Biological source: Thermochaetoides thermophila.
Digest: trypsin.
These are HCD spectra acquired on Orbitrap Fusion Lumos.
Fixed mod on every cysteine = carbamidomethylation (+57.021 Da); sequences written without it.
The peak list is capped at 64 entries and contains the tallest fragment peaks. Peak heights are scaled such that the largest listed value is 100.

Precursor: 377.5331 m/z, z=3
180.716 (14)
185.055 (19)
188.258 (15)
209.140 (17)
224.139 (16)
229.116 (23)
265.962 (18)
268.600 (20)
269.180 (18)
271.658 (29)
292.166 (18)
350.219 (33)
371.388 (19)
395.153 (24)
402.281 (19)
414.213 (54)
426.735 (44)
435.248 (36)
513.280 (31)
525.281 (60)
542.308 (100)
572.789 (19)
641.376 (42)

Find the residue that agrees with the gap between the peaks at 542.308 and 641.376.
It works out to 99.068, which fits valine (V) (residue mass 99.068).

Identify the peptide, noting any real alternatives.
#1 KYLHVLDDQ (probable, 95%)

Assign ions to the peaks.
b4 542.308 | b4-NH3 525.281 | internal-YLH 414.213 | b7-NH3^2 426.735 | b5 641.376 | b7^2 435.248 | internal-LHV 350.219 | internal-YLHV 513.280 | b4^2 271.658 | internal-LD 229.116 | b2 292.166

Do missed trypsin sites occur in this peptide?
1, C-terminal to K1.